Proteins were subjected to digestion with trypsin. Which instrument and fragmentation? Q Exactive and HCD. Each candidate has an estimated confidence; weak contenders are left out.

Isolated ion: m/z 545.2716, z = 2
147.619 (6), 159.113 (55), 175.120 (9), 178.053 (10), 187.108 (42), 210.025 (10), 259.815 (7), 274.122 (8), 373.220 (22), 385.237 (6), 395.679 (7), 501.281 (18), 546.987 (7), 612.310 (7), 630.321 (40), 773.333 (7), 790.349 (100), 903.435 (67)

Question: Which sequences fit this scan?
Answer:
* SVIC[Carbamidomethyl]EQPTR	very high, 99%

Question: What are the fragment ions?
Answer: {"175.12": "y1 +R", "373.22": "y3 +PT", "501.28": "y4 +Q", "630.32": "y5 +E", "790.35": "y6 +C[Carbamidomethyl]", "395.68": "y6^2", "903.44": "y7 +I", "187.11": "b2 +SV", "612.31": "y5-H2O", "773.33": "y6-NH3", "159.11": "a2", "274.12": "internal-IC[Carbamidomethyl]"}

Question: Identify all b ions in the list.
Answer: b2.

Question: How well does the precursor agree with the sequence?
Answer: From the calculated m/z, 545.2715, an error of +0.2 ppm follows.

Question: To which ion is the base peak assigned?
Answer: At m/z 790.349 the ion is y6, which denotes the last 6 residues (CEQPTR), charge 1+.

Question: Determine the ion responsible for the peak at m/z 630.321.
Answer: mz=630.321; ion=y5; description=the last 5 residues (EQPTR), charge 1+